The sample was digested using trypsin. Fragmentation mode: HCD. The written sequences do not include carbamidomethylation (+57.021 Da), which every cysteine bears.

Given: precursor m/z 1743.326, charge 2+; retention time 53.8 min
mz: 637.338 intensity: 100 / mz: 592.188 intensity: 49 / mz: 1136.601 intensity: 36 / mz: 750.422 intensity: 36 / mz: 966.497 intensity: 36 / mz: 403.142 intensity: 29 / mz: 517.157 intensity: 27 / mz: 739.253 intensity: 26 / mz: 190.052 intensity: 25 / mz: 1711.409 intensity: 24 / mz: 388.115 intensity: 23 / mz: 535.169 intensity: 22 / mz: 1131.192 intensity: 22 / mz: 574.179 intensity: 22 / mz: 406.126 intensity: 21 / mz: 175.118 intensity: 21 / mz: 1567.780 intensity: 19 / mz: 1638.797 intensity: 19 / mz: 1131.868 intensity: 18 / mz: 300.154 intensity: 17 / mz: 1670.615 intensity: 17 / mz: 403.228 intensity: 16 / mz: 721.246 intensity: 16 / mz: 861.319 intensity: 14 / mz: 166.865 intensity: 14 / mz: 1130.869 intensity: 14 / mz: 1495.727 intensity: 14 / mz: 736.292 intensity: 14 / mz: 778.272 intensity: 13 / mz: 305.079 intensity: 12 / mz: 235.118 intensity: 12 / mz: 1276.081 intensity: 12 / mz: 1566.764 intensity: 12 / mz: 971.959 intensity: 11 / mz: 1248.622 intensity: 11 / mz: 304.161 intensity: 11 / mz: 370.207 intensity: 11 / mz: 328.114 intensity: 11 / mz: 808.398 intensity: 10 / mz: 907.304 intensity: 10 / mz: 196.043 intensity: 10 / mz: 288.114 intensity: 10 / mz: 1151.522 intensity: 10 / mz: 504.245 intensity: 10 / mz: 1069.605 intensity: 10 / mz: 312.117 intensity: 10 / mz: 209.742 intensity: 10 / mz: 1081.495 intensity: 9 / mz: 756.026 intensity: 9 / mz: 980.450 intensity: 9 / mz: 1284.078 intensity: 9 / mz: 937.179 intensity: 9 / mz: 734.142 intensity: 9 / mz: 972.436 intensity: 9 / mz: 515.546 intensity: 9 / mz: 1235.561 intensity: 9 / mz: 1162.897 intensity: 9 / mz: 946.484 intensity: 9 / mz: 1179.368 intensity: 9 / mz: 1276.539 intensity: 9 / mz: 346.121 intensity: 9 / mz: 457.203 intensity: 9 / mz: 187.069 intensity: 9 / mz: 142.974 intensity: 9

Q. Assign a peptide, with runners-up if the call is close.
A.
1. [+42.0106]-M[+15.9949]DTEGFGELLQQAEQLAAETEGISELPHVER [very high]

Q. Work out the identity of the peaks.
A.
175.118	y1
187.069	internal EG
190.052	b1
235.118	internal PH
300.154	internal GEL
304.161	y2
305.079	b2
328.114	internal DTE-18
346.121	internal DTE
370.207	internal LQQ
388.115	b3-18
403.142	internal DTEG
403.228	y3
406.126	b3
457.203	internal QQAE
517.157	b4-18
535.169	b4
574.179	b5-18
592.188	b5
637.338	y5
721.246	b6-18
739.253	b6
750.422	y6
778.272	b7-18
861.319	b8-64
907.304	b8-18
966.497	y8
1136.601	y10
1248.622	y11-17
1495.727	y13
1566.764	y14
1567.780	y14 isotope

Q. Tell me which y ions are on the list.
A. y1, y2, y3, y5, y6, y8, y10, y13 and y14.